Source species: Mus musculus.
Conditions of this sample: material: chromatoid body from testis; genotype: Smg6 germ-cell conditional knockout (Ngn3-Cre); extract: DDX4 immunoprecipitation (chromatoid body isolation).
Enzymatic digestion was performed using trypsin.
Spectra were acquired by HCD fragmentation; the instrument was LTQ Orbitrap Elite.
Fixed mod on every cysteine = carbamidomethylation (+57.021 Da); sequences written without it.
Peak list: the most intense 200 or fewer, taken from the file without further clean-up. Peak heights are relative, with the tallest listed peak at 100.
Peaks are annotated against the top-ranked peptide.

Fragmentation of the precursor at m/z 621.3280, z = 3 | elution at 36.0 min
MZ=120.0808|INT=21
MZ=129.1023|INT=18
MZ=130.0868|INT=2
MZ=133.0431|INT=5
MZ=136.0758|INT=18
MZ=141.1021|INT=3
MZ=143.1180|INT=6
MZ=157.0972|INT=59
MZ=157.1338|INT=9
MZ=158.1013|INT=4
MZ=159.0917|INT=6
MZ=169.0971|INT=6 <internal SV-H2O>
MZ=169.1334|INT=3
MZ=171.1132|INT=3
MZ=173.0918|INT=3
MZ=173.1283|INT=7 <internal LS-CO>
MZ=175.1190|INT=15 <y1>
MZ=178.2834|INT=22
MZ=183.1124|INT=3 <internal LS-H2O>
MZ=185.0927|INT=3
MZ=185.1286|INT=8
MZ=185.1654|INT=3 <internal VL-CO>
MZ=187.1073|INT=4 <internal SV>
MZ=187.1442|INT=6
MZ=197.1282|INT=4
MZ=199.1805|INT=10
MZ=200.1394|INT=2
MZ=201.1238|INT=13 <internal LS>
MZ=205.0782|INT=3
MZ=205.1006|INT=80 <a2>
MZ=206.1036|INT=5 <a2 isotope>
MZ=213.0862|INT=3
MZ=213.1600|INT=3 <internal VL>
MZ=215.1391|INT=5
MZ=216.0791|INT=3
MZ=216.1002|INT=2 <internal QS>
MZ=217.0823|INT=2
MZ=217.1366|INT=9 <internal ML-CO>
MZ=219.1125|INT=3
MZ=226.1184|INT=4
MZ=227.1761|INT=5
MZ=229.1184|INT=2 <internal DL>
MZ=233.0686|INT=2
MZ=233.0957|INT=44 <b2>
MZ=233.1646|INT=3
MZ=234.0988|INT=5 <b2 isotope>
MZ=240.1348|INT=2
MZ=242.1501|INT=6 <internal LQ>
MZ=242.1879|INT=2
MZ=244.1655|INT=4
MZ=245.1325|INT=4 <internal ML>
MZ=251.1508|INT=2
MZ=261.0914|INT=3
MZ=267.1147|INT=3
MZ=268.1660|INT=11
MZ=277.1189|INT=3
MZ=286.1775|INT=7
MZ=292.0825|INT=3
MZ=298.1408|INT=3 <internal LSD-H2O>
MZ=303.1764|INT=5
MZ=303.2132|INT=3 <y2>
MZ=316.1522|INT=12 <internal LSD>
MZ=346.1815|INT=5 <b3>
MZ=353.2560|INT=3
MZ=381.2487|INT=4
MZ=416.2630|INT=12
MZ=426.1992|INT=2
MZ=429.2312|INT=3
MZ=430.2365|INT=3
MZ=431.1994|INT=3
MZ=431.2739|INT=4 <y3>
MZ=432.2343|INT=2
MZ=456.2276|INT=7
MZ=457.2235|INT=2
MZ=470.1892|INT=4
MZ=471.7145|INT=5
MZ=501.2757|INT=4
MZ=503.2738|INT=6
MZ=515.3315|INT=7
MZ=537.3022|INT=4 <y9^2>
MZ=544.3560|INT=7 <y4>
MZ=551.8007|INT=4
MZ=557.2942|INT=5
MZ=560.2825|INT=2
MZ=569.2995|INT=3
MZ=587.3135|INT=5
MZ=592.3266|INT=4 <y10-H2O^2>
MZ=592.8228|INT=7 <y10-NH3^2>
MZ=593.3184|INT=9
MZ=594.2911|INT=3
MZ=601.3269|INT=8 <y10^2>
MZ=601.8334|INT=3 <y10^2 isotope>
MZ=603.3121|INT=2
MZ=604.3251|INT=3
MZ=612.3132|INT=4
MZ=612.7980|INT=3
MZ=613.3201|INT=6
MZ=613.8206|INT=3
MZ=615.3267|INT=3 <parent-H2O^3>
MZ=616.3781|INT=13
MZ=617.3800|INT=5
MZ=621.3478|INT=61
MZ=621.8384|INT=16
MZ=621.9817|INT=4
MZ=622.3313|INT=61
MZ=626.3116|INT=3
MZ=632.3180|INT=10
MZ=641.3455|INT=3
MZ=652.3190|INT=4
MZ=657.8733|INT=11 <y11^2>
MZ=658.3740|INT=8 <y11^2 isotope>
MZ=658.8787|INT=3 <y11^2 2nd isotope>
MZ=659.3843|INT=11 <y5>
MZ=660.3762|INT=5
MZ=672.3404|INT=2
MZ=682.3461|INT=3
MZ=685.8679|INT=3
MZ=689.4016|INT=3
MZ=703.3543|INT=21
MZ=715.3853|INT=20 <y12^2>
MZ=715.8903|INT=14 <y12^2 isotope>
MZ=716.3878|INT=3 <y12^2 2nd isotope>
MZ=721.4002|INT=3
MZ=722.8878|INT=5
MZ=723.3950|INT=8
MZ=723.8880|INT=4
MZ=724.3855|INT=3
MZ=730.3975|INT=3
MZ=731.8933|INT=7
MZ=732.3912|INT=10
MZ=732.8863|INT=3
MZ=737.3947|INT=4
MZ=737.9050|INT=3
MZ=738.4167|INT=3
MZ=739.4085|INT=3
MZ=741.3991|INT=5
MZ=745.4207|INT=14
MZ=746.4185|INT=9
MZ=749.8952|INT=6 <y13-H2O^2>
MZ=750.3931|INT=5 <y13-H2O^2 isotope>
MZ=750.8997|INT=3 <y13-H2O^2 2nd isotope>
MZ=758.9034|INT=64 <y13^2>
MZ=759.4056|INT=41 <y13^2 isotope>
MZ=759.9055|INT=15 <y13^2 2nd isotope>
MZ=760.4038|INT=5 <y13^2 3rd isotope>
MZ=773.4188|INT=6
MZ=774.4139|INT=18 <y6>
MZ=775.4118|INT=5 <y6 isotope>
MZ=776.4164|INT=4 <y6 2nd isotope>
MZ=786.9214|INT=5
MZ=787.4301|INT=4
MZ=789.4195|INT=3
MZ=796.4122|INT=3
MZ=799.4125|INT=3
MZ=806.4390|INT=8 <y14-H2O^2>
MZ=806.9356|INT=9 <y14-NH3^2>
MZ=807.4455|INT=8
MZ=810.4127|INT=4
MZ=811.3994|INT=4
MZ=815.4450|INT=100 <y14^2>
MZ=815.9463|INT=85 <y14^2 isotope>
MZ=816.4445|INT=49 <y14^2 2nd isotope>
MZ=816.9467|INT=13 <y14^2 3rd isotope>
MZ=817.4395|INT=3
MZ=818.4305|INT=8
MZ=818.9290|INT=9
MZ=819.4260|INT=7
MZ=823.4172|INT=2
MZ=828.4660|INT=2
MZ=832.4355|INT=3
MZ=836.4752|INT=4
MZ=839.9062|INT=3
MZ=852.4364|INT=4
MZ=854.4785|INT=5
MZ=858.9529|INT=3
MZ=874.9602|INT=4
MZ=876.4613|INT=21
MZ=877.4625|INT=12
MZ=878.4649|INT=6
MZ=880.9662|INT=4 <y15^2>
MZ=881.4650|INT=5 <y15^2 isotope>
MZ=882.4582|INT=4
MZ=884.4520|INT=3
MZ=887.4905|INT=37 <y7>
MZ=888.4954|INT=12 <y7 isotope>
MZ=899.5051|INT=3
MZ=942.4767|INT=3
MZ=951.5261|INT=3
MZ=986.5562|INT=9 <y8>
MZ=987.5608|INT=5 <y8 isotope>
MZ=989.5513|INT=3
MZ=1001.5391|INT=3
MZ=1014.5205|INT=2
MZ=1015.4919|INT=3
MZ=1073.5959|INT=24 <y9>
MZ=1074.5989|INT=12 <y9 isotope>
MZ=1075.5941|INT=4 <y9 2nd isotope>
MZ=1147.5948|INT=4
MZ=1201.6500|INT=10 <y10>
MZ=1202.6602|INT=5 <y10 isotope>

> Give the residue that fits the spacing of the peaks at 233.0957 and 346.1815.
For a gap of 113.0858, the match is leucine or isoleucine (L/I), with residue mass 113.0841.

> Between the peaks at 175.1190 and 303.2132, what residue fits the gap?
It works out to 128.0942, which fits lysine (K) (residue mass 128.0950).

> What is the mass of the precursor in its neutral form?
Taking the proton mass 1.00728 off the m/z and then multiplying by 3 gives 1860.962 Da.

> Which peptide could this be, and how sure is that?
TMLSDLQSVLDDLQKR (confident)
Apparently also in the isolation window: IATIPAFGTIMETVIQR, charge 3, m/z 621.01; its peaks: 185.1286 b2, 286.1775 b3, 303.1764 y2, 416.2630 y3, 515.3315 y4, 616.3781 y5, 745.4207 y6, 876.4613 y7, 989.5513 y8